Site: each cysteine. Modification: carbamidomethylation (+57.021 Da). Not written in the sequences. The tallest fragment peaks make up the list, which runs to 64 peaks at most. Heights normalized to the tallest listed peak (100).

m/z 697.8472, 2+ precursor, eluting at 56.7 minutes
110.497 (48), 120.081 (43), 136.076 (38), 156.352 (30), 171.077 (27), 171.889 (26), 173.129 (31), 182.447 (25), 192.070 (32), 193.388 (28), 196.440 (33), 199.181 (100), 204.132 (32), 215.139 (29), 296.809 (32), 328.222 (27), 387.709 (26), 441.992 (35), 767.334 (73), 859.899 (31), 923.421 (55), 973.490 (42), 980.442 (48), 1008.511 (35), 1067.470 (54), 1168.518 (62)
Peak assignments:
- 120.081: imm F
- 199.181: a2
- 215.139: internal LT
- 328.222: b3
- 767.334: y6
- 923.421: y8
- 980.442: y9
- 1067.470: y10
- 1168.518: y11
Peptide candidates:
1. LLTSGGVSDENFR (prob. 0.90)
PTMs: none; Formula: C59H95N17O22; Error: -2.8 ppm; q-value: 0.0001; From protein: Translation initiation factor eIF2B subunit beta (EIF2B2, A0A671UZA7); Protein positions: 115-127; Observed mass: 1393.680 Da; Stretches of unproven order: G6-V7, S8-R13

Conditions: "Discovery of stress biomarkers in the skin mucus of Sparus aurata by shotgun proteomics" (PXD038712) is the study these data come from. Organism(s): Sparus aurata. Experimental condition: material: skin mucus; treatment: hypoxia. Protein cleavage by trypsin. MS/MS acquired on Q Exactive.